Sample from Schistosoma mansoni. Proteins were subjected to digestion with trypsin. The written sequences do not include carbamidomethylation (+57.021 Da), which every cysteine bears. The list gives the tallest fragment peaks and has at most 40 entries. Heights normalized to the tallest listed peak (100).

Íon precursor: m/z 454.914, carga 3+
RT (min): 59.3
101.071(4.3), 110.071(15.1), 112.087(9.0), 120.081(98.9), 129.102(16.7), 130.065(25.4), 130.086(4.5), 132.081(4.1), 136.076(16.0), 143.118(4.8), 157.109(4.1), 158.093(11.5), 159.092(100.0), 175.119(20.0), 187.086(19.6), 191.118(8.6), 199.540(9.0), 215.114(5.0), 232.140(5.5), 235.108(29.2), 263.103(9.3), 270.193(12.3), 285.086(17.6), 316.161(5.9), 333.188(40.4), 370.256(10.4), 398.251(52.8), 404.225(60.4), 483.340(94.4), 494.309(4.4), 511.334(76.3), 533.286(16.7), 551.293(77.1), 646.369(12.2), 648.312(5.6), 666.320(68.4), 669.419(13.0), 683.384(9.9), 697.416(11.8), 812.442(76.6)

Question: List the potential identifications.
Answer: RLQLWDFATGR (0.99)

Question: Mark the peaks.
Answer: {"imm Q": 101.071, "imm R-NH3": 112.087, "imm F": 120.081, "y1-H2O": 157.109, "y1-NH3": 158.093, "imm W": 159.092, "y1": 175.119, "b3-NH3^2": 191.118, "y2-NH3": 215.114, "y2": 232.140, "int(DF-CO)": 235.108, "int(DF)": 263.103, "b2": 270.193, "y3-NH3": 316.161, "y3": 333.188, "a3": 370.256, "b3": 398.251, "y4": 404.225, "a4": 483.340, "b4-NH3": 494.309, "b4": 511.334, "y5-H2O": 533.286, "y5": 551.293, "y6-H2O": 648.312, "y6": 666.320, "a5": 669.419, "b5": 697.416, "b6": 812.442}